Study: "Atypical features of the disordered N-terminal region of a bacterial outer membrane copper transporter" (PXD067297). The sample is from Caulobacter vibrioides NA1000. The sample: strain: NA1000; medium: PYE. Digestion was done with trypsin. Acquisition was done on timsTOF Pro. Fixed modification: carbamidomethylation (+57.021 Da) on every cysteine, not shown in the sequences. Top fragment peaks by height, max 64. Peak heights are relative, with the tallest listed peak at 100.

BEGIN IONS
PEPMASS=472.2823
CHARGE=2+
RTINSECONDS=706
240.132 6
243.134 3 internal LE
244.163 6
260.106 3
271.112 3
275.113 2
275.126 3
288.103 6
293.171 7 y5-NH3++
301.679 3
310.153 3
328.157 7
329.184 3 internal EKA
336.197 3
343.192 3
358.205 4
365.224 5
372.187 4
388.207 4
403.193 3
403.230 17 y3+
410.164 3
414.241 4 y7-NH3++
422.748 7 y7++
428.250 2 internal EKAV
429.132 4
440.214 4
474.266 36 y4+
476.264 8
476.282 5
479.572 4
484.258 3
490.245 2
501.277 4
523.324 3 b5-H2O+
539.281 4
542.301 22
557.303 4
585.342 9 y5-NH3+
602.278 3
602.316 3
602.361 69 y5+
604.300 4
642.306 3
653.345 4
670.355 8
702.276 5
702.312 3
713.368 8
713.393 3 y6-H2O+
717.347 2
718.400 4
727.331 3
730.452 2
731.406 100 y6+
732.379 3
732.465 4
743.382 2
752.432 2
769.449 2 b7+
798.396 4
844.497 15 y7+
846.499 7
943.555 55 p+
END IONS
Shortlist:
#1 VLEKAVER, 99%
Chemical formula: C41H74N12O13; Theoretical neutral mass: 942.5498 Da; Bond coverage: 6 of 7; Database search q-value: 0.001; Taxon: Caulobacter vibrioides; Neutral mass: 942.550 Da; Order taken from the database: V6-E7